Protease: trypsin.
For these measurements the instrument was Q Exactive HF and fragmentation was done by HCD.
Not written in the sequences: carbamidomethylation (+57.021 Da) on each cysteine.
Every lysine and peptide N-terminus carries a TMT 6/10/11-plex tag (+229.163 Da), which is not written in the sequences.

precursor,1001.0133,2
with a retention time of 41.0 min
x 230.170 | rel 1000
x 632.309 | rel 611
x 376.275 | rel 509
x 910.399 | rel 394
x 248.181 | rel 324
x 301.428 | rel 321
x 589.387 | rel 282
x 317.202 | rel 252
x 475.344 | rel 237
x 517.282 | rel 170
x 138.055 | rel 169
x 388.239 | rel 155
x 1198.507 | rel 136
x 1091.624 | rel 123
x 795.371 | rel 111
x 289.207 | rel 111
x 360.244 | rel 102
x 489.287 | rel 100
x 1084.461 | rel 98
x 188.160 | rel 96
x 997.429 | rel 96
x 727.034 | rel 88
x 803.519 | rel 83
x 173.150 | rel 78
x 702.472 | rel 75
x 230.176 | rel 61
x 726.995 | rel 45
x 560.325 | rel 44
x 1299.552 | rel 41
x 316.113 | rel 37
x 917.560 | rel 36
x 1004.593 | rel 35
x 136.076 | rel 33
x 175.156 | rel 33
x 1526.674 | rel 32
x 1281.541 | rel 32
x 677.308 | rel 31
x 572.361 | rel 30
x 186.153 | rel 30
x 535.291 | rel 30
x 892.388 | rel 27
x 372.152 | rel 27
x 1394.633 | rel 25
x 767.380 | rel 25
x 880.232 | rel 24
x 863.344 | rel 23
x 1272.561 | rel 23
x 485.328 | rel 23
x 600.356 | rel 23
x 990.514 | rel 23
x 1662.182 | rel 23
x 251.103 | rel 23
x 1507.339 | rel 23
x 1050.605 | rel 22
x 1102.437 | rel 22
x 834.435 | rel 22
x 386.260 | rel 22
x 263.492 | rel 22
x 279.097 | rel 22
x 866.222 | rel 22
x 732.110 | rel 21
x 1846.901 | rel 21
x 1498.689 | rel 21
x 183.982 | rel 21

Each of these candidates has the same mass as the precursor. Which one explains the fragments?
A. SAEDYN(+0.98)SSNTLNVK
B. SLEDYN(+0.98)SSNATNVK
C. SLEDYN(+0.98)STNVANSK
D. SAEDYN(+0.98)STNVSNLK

The answer is A, SAEDYN(+0.98)SSNTLNVK.

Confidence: 0.99
Annotated peaks:
376.28 y1
475.34 y2
589.39 y3
702.47 y4
803.52 y5
917.56 y6
1004.59 y7
1091.62 y8
317.20 b1
388.24 b2
517.28 b3
632.31 b4
795.37 b5
910.40 b6
997.43 b7
1084.46 b8
1198.51 b9
1299.55 b10
1526.67 b12
572.36 y3-17
892.39 b6-18
1281.54 b10-18
1394.63 b11-18
289.21 a1
360.24 a2
489.29 a3
767.38 a5
1498.69 a12
251.10 internal DY-28
279.10 internal DY
316.11 internal AED
136.08 Y immonium
230.17 cleaved tag